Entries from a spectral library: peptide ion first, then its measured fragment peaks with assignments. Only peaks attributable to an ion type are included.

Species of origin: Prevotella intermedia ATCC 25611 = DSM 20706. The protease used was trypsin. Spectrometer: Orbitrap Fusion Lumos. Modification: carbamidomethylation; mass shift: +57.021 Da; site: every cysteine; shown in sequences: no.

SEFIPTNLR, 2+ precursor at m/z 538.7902
86.097	21	L/I immonium
120.082	172	F immonium
175.120	21	y1
189.089	126	a2
217.084	393	b2
233.167	88	internal FI-CO
261.162	17	internal FI
300.680	87	y5++
346.143	14	b3-H2O
364.154	301	b3
426.239	10	internal IPTN
503.298	20	y4
582.341	18	y5-H2O
583.327	37	y5-NH3
600.352	999	y5
713.437	112	y6
860.507	174	y7
Probability correct: 0.99

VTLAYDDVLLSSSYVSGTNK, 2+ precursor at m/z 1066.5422
129.102	78	y1-H2O
136.076	152	Y immonium
173.129	102	a2
183.113	232	b2-H2O
185.129	76	internal LA
187.144	66	internal TL-CO
201.124	252	b2
207.113	71	internal AY-CO
215.139	145	internal TL
235.108	90	internal AY
244.130	64	y2-NH3
261.156	154	y2
286.177	264	internal TLA
296.197	850	b3-H2O
314.208	215	b3
328.187	69	internal DVL
330.130	116	internal DDV
350.135	81	internal AYD
357.250	103	a4
362.204	112	y3
385.245	274	b4
394.125	205	internal YDD
401.215	59	y4-H2O
419.226	363	y4
443.215	134	internal DDVL
449.241	73	internal TLAY
463.220	70	internal LAYD
465.162	173	internal AYDD
488.248	114	y5-H2O
489.233	56	y5-NH3
493.194	84	internal YDDV
506.258	999	y5
605.327	403	y6
760.353	178	b7-H2O
768.390	216	y7
778.364	164	b7
855.422	250	y8
859.422	92	b8-H2O
877.432	74	b8
942.454	396	y9
1011.476	106	y10-H2O
1029.487	882	y10
1124.559	62	y11-H2O
1142.570	630	y11
1237.642	67	y12-H2O
1255.655	554	y12
1354.722	121	y13
1469.750	124	y14
1584.776	195	y15
1747.839	133	y16
Probability correct: 0.99